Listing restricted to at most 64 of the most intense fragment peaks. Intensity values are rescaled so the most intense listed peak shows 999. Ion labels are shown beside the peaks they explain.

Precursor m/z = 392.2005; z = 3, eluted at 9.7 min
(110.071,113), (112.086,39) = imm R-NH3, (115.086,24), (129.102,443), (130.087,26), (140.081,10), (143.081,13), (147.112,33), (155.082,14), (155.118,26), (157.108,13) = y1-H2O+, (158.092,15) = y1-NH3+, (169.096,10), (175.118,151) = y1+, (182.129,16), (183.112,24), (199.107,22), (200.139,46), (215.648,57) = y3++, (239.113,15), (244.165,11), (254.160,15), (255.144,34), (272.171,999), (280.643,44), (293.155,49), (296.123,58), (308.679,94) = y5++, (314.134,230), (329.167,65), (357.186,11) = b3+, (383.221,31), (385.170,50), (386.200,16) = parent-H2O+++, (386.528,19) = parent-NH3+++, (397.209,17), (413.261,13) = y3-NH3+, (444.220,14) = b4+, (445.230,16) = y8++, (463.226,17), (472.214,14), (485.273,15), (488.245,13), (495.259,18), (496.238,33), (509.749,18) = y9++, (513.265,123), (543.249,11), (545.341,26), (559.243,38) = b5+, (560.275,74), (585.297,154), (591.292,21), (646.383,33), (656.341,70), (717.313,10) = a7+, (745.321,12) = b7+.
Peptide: REASDGEVRR (confidence 0.90)
Elemental formula: C45H79N19O18; Protein: DnaJ homolog subfamily C member 9 (DNAJC9, Q8WXX5); Location: 24-33; Precursor neutral mass: 1173.580 Da; Stretches of unproven order: G6-E7, V8-R9

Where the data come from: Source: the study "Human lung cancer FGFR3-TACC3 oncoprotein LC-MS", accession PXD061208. The sample was obtained from Homo sapiens. Recorded for this sample: strain: A549; material: cell lysate immunoprecipitate; genotype: FGFR3 overexpression; extract: anti-FLAG immunoprecipitation. Proteins were cut into peptides with trypsin. MS/MS on Orbitrap Exploris 480, fragmentation by HCD.